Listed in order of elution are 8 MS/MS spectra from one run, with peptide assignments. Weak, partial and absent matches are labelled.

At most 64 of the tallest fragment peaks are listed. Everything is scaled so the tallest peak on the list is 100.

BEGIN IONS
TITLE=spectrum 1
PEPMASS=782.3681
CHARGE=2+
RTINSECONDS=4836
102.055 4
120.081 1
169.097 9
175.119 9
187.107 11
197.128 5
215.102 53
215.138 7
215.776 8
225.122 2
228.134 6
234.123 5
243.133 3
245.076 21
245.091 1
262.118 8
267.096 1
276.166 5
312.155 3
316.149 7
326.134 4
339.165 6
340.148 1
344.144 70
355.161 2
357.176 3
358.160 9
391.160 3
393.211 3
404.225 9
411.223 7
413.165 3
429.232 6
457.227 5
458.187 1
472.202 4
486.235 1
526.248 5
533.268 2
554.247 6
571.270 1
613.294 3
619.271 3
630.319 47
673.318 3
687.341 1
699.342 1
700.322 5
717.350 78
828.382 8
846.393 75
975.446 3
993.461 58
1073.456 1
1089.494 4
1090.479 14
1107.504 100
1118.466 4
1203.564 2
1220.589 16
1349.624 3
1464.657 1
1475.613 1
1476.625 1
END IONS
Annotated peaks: 102.055 immonium E, 120.081 immonium F, 175.119 y1, 187.107 a2, 215.102 b2, 215.138 internal EI-CO, 225.122 internal EI-H2O, 228.134 internal IN, 234.123 internal NF-CO, 243.133 internal EI, 245.076 internal DE, 262.118 internal NF, 276.166 y2, 316.149 a3, 326.134 b3-H2O, 339.165 internal EIN-H2O, 340.148 internal DEI-H2O, 344.144 b3, 355.161 internal PE[Methyl]N, 357.176 internal EIN, 358.160 internal DEI, 429.232 a4, 457.227 b4, 472.202 internal DEIN, 533.268 y4, 571.270 b5, 613.294 y5-NH3, 630.319 y5, 700.322 b6-H2O, 828.382 y7-H2O, 846.393 y7, 975.446 y8-H2O, 993.461 y8, 1089.494 y9-H2O, 1090.479 y9-NH3, 1107.504 y9, 1203.564 y10-NH3, 1220.589 y10, 1349.624 y11, 1464.657 y12
Best hit: VDEINFDTPE[Methyl]NTR
How sure: 50%
Other possibilities: VDEINFD[Methyl]TPENTR, probability 10%
These differ only in where the modification sits.

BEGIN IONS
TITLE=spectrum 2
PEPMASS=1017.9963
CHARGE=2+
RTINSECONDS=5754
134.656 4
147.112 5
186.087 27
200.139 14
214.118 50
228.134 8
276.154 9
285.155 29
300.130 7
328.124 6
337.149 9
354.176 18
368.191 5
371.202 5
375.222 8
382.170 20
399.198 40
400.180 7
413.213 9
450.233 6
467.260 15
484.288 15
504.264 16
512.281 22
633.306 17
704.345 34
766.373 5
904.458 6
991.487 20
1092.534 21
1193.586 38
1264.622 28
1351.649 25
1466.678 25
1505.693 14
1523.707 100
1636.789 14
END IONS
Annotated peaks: 147.112 y1, 186.087 internal NA, 200.139 internal NI-CO, 214.118 b2, 228.134 internal NI, 276.154 y2, 285.155 b3, 300.130 internal NAN, 371.202 a4, 375.222 y3, 382.170 b4-NH3, 399.198 b4, 400.180 internal NIGN[Deamidated], 413.213 internal NANI, 484.288 a5, 504.264 y4, 512.281 b5, 633.306 y5, 704.345 y6, 904.458 y8, 991.487 y9, 1092.534 y10, 1193.586 y11, 1264.622 y12, 1351.649 y13, 1466.678 y14, 1505.693 y15-H2O, 1523.707 y15, 1636.789 y16
Best hit: VNANIGN[Deamidated]SATTSSIAEEVEK
How sure: 99%
Other possibilities: none close
Intensity explained: 90%

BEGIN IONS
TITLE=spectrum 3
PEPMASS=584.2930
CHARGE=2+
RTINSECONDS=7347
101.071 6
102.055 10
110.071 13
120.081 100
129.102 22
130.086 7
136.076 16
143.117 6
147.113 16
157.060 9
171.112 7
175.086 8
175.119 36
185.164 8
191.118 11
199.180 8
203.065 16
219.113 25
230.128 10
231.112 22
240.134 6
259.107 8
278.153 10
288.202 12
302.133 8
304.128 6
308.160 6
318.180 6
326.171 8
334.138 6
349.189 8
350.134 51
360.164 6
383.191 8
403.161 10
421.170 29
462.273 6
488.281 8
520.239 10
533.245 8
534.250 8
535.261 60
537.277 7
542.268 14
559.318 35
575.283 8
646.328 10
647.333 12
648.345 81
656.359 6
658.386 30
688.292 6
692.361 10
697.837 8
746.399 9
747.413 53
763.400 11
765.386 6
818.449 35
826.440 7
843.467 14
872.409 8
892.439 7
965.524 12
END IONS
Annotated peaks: 120.081 immonium F, 143.117 internal AV-CO, 171.112 internal AV, 175.119 y1, 191.118 internal FA-CO, 203.065 b2, 219.113 internal FA, 304.128 internal TW[Oxidation], 318.180 internal FAV, 334.138 internal DFA, 350.134 b3, 360.164 y2-NH3, 403.161 b4-H2O, 421.170 b4, 520.239 b5, 535.261 y4, 575.283 parent-H2O^2+, 648.345 y5, 747.413 y6, 818.449 y7, 965.524 y8
Best hit: SDFAVIGTW[Oxidation]R
How sure: 55%
Other possibilities: SDFAVLGTW[Oxidation]R, probability 20%
The sequence fits with Ile and with Leu.

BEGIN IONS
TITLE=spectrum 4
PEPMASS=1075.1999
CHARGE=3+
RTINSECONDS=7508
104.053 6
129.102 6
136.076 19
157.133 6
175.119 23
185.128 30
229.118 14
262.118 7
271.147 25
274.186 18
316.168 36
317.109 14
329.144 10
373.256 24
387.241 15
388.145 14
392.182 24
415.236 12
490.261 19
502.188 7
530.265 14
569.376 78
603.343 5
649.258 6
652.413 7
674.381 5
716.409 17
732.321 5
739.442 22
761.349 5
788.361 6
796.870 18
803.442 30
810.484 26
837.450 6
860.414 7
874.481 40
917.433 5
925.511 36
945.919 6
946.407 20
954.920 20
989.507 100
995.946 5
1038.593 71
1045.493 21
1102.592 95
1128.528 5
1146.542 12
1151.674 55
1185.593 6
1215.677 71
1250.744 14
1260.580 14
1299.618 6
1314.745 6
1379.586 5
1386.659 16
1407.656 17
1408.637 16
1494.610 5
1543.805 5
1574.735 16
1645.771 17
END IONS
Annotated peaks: none made
Best hit: no peptide assigned

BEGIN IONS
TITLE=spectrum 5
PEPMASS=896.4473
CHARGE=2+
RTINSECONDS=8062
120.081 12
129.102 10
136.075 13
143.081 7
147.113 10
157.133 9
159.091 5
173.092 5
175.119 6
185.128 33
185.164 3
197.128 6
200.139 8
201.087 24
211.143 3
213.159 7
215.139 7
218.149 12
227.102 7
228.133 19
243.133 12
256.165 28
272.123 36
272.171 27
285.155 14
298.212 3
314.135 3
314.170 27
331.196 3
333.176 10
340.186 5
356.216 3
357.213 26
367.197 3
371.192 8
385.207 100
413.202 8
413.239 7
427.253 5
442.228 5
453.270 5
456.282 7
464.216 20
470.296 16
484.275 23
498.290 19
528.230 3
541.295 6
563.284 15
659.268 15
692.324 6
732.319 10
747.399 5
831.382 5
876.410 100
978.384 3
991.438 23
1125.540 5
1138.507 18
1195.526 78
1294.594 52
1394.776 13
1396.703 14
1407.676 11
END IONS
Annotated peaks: 120.081 immonium F, 129.102 y1-H2O, 147.113 y1, 157.133 a2, 173.092 internal GE[Methyl]-CO, 185.128 b2, 185.164 internal IV-CO, 200.139 y2-H2O, 201.087 internal GE[Methyl], 213.159 internal IV, 218.149 y2, 272.123 internal AGE[Methyl], 314.135 internal PSE, 314.170 internal GE[Methyl]I, 333.176 y3, 356.216 internal E[Methyl]IV, 357.213 a4, 367.197 b4-H2O, 385.207 b4, 413.202 internal PSEV, 413.239 internal GE[Methyl]IV, 464.216 y4, 470.296 a5, 498.290 b5, 563.284 y5, 659.268 internal PSEVMD, 692.324 y6, 831.382 y16-NH3^2+, 876.410 y8, 991.438 y9, 1138.507 y10, 1195.526 y11, 1294.594 y12, 1407.676 y13
Best hit: IAGE[Methyl]IVGFDPSEVMDAK
How sure: 55%
Other possibilities: none close

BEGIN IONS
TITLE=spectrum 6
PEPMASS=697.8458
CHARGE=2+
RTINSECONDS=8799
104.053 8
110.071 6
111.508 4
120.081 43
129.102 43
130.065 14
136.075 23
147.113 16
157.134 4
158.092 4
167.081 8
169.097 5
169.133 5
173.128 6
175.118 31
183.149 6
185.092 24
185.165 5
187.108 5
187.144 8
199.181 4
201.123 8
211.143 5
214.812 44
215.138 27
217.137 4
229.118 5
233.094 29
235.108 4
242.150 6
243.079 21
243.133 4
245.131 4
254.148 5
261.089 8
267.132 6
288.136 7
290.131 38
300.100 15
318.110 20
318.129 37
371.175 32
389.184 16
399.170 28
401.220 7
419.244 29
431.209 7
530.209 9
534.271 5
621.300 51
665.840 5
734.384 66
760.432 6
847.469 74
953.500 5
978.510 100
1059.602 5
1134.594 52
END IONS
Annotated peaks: none made
Best hit: no peptide assigned

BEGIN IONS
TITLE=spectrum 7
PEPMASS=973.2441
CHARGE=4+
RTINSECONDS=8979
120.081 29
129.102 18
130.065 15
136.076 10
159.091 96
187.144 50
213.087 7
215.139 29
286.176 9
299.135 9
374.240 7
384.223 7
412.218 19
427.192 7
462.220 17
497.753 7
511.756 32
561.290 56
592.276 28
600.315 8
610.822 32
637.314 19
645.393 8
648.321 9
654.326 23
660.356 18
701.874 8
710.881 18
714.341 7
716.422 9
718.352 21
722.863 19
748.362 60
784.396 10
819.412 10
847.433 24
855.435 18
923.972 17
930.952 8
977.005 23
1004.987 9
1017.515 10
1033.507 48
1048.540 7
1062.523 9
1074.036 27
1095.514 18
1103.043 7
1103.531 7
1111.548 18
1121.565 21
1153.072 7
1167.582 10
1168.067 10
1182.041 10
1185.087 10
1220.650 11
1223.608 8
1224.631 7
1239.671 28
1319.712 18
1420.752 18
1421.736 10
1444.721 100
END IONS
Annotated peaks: 129.102 y1-H2O, 159.091 immonium W, 299.135 internal PNS, 412.218 internal VTPN, 427.192 internal PNSQ, 462.220 b8^2+, 511.756 b9^2+, 561.290 b10^2+, 592.276 y5, 600.315 b5, 610.822 b11^2+, 660.356 b12^2+, 701.874 b13-H2O^2+, 710.881 b13^2+, 714.341 y13-NH3^2+, 722.863 y13^2+, 748.362 y7, 847.433 y8, 923.972 b17^2+, 1033.507 y9, 1074.036 b19^2+, 1121.565 b10, 1220.650 b11, 1223.608 b21^2+, 1319.712 b12, 1420.752 b13, 1444.721 y13
Best hit: KWLGN[Deamidated]GHEVVVVTPNSQWNWIPSNIWVGVGQMEK
How sure: 80%
Other possibilities: none close

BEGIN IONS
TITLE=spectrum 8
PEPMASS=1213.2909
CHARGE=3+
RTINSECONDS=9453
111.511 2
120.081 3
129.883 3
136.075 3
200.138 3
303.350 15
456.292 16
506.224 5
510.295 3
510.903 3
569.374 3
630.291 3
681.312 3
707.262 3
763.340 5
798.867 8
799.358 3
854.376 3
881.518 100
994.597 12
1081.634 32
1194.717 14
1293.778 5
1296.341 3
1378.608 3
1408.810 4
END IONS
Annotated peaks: 120.081 immonium F, 136.075 immonium Y, 456.292 y4, 569.374 y5, 881.518 y8, 994.597 y9, 1081.634 y10, 1194.717 y11, 1293.778 y12
Best hit: LAGMTGTAQTEATEFAEIYN[Deamidated]LEVLSIPTNLPIAR with an M+2 precursor
How sure: 45%
Other possibilities: LAGMTGTAQ[Deamidated]TEATEFAEIYNLEVLSIPTNLPIAR with an M+2 precursor, probability 10%

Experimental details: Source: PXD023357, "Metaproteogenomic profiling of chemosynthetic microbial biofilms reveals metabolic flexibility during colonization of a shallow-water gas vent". Conditions of this sample: organism: microbial mat metagenome (Epsilon- and Gammaproteobacteria); material: filamentous microbial biofilm; setting: shallow-water marine gas vent, about 3 m depth; extract: total protein, Laemmli buffer and urea, in-gel trypsin digest; method: label-free nanoLC-MS/MS, C18, Q Exactive HF, data-dependent acquisition. Proteolytic enzyme: trypsin.